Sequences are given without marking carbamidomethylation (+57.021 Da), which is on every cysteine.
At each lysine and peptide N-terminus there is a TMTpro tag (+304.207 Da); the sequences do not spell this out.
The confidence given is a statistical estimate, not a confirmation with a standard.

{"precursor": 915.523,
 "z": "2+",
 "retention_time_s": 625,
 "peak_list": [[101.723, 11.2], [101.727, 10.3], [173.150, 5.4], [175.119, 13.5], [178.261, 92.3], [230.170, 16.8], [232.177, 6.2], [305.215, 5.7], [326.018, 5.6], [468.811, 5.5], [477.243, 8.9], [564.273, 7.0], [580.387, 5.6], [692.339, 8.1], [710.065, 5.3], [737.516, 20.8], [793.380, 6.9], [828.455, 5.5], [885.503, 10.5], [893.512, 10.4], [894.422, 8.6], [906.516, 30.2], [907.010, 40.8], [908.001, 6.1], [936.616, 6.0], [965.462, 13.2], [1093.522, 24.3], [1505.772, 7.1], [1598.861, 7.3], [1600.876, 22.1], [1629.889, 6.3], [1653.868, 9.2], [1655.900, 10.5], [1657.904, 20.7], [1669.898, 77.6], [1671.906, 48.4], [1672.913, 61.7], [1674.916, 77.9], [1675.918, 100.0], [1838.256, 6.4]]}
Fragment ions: 175.119 y1 | 305.215 intact tag | 477.243 y4 | 564.273 y5 | 692.339 y6 | 737.516 b1 | 793.380 y7 | 828.455 b10 2+ | 894.422 y8 | 906.516 precursor-H2O 2+ | 907.010 precursor-NH3 2+ | 936.616 b3 | 965.462 y9 | 1093.522 y10 | 1655.900 b10
Best hit: KQATTQSSSQR, 99%
Modifications: only the fixed ones | Elemental formula: C63[13C]14H134N20[15N]4O26 | Backbone bonds with an ion: 8 of 10 | Species: Mus musculus

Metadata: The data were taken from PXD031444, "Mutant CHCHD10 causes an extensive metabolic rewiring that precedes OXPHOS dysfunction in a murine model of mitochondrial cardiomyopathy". Material from Mus musculus was analysed. Sample details: material: heart. Digested with trypsin. Measured on Orbitrap Fusion Lumos (HCD).